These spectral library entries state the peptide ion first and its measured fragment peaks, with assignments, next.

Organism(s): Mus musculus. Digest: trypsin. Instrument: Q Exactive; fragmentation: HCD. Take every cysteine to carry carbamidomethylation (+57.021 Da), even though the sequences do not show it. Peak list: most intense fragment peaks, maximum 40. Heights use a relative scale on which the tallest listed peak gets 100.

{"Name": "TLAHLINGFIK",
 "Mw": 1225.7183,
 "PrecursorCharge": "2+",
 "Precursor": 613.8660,
 "ions": {"86.097": [100, "immonium L/I"], "101.071": 10, "110.071": [55, "immonium H"], "120.081": [48, "immonium F"], "129.102": [30, "y1-H2O"], "130.086": [30, "y1-NH3"], "143.117": 4, "147.113": [47, "y1"], "181.108": [13, "internal AH-CO"], "187.144": [82, "a2"], "209.102": [27, "internal AH"], "215.138": [43, "b2"], "251.150": [11, "internal HL"], "260.197": [19, "y2"], "322.187": [12, "internal LAH"], "395.239": [13, "a4"], "423.233": [24, "b4"], "432.228": 4, "432.773": 4, "464.286": [4, "y4"], "470.274": 5, "471.281": [70, "y8 2+"], "506.797": [33, "y9 2+"], "508.322": [11, "a5"], "536.317": [17, "b5"], "545.307": 4, "563.339": [6, "y10 2+"], "578.328": [17, "y5"], "607.277": 4, "649.399": [6, "b6"], "682.363": 6, "691.413": [33, "y6"], "731.367": 5, "795.447": 5, "804.496": [56, "y7"], "820.470": [20, "b8"], "939.535": [12, "a9"], "941.544": [26, "y8"], "967.530": [19, "b9"], "1012.584": [26, "y9"]}}
Conf.: 0.99

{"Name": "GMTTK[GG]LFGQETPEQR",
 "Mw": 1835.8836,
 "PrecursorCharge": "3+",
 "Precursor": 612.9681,
 "ions": {"128.107": 8, "129.102": 35, "130.065": 10, "136.076": 7, "141.102": 9, "147.113": 10, "159.091": 11, "161.074": [51, "a2"], "173.128": 53, "175.119": [20, "y1"], "184.072": 9, "186.087": [7, "internal GQ"], "189.069": [30, "b2"], "201.123": 10, "265.139": [25, "y4 2+"], "275.121": 6, "294.181": 8, "303.177": [38, "y2"], "432.223": [8, "y3"], "435.210": [8, "y7-H2O 2+"], "529.272": [100, "y4"], "557.336": 13, "558.333": 7, "582.301": 8, "593.179": 9, "603.896": 9, "630.321": [54, "y5"], "731.950": 10, "741.357": [8, "y6-H2O"], "759.366": [58, "y6"], "944.443": [46, "y8"], "1002.573": 9, "1091.513": [33, "y9"], "1204.592": [14, "y10"]}}
Conf.: 0.99

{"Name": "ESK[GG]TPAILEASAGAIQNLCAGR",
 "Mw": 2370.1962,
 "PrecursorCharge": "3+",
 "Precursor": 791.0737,
 "ions": {"175.119": [22, "y1"], "187.145": 7, "215.139": [9, "internal LE-CO"], "219.149": 25, "232.140": [21, "y2"], "242.150": [7, "internal IQ"], "243.134": [27, "internal LE"], "257.139": 17, "282.181": [9, "internal PAI"], "285.135": 16, "303.178": [20, "y3"], "316.128": 7, "369.224": 21, "463.211": [30, "y4"], "538.262": 15, "542.262": [8, "b4-H2O"], "576.291": [21, "y5"], "609.298": 26, "690.332": [54, "y6"], "710.345": [14, "b6-H2O"], "724.327": 21, "801.361": [13, "y7-NH3"], "818.392": [69, "y7"], "823.433": [28, "b7-H2O"], "841.442": [30, "b7"], "848.430": 7, "848.938": [19, "y17-H2O 2+"], "871.396": 36, "931.477": [43, "y8"], "936.509": [16, "b8-H2O"], "954.520": [18, "b8"], "968.492": 7, "970.470": 8, "1002.509": [30, "y9"], "1059.535": [100, "y10"], "1085.476": 7, "1130.570": [35, "y11"], "1217.603": [31, "y12"], "1288.638": [8, "y13"], "1297.677": 16}}
Conf.: 0.99